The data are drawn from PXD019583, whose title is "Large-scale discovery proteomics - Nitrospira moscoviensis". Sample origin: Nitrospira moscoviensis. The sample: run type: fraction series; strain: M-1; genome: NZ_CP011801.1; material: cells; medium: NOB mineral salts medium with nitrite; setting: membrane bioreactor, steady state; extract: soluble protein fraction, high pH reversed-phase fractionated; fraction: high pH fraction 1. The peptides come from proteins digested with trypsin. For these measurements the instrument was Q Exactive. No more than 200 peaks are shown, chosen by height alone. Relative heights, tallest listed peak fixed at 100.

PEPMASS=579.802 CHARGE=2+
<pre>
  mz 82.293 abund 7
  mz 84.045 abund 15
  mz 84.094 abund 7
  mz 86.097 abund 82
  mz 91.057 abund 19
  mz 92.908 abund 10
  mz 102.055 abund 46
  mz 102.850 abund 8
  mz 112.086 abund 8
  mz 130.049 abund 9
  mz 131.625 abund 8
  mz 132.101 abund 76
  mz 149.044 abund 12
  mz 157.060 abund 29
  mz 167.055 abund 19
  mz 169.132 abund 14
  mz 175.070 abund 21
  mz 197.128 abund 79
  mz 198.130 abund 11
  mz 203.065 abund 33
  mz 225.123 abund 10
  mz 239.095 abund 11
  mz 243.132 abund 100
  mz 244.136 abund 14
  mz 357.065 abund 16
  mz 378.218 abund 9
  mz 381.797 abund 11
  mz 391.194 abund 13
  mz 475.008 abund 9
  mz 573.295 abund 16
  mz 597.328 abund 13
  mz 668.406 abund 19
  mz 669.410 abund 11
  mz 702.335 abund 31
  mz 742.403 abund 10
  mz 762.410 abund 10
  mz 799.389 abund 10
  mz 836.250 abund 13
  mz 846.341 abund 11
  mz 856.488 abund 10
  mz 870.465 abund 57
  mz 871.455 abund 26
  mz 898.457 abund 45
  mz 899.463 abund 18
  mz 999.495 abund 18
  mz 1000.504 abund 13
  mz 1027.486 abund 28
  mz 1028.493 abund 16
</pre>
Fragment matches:
| m/z | ion |
|---|---|
| 132.101 | y1 |
| 742.403 | y6 |
| 203.065 | b2 |
| 573.295 | b5 |
| 702.335 | b6 |
| 799.389 | b7 |
| 898.457 | b8 |
| 243.132 | y2-H2O |
| 391.194 | b7-H2O²⁺ |
| 175.070 | a2 |
| 870.465 | a8 |
| 169.132 | internal PV-CO |
| 197.128 | internal PV |
| 84.045 | E-H2O immonium |
| 86.097 | L/I immonium |
| 102.055 | E immonium |
| 112.086 | R-NH3 immonium |
| 198.130 | internal PV isotope |
| 244.136 | y2-H2O isotope |
| 899.463 | b8 isotope |
Peptide candidates: {"SDTIREPVEI": "99%"}
Mods: none; Calculated mass: 1157.5928 Da; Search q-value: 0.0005; Organism: Nitrospira moscoviensis; Observed mass: 1157.589 Da; Order not shown by the fragments: S1-D2, T3-I4